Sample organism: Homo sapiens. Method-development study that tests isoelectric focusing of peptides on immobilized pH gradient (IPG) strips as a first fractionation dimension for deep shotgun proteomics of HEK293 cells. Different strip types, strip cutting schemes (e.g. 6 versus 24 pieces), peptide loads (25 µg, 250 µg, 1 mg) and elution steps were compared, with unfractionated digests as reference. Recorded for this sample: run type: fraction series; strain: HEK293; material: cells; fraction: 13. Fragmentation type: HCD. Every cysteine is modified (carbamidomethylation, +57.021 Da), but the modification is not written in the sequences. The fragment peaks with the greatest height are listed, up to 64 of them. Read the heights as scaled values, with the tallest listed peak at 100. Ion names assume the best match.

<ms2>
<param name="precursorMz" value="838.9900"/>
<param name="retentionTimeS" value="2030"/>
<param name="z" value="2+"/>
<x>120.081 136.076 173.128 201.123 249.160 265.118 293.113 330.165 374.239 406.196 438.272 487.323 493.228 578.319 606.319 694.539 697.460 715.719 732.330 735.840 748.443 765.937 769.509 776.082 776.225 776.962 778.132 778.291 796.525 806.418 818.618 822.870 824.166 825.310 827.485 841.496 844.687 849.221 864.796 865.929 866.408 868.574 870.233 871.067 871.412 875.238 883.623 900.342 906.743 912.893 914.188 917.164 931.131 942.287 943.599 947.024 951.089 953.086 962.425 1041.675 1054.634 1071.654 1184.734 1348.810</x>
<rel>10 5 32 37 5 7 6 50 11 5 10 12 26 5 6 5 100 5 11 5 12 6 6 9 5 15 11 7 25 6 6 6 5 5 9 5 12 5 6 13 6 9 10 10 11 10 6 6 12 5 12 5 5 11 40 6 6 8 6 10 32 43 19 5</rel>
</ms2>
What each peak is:
374.24	y3 +NLK
487.32	y4 +L
697.46	y6 +PL
796.53	y7 +V
943.60	y8 +F
1071.65	y9 +Q
1184.73	y10 +I
201.12	b2 +SL
330.17	b3 +E
493.23	b4 +Y
1054.63	y9-NH3
173.13	a2
265.12	int EY-CO
293.11	int EY
406.20	int LEY
438.27	int PLLN
120.08	F immonium
136.08	Y immonium
Call: SLEYIQFVPLLNLK
Probability correct: 99%
Theoretical neutral mass: 1675.9549 Da
Cleavages seen: 9 of 13
Source protein: Gem-associated protein 4 (GEMIN4, P57678)
Stretches of unproven order: S1-L2, P9-L10, N12-K14